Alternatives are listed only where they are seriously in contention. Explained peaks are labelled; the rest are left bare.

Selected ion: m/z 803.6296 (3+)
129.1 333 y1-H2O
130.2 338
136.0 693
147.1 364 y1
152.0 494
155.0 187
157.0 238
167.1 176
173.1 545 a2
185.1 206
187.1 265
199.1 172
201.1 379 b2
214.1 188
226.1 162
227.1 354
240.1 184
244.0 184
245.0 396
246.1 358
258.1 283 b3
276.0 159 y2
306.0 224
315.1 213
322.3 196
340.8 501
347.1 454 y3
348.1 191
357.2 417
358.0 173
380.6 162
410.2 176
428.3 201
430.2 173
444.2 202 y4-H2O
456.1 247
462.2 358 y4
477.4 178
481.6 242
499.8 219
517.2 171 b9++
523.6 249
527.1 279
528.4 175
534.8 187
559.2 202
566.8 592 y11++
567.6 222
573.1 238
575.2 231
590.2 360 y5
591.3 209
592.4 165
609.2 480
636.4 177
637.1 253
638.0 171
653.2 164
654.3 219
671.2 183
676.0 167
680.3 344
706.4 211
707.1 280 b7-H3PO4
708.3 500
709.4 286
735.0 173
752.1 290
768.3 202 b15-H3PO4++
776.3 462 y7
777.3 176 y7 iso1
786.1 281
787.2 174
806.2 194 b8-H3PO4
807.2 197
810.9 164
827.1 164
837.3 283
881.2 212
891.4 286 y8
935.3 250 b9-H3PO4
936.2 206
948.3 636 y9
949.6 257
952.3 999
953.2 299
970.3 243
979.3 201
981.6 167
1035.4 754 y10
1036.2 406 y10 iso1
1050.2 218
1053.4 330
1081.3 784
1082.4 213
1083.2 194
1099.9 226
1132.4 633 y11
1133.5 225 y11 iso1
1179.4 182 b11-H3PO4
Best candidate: AEGS(ph)RGS(ph)VEDEPSGDGEQDAEK 99%
Theoretical neutral mass: 2407.8690 Da; Share of listed intensity explained: 31%; Species: Mus musculus; Neutral mass: 2407.867 Da; Stretches of unproven order: A1-E2, S4-E9, D10-E11, G16-E17

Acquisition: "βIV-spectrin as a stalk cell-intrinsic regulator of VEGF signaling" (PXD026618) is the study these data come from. Material from Mus musculus was analysed. Recorded for this sample: material: endothelial cells; extract: phosphopeptide enrichment, TiO2. MS instrument: Orbitrap Fusion Lumos. The fragment scans are low resolution (about ±0.5 m/z).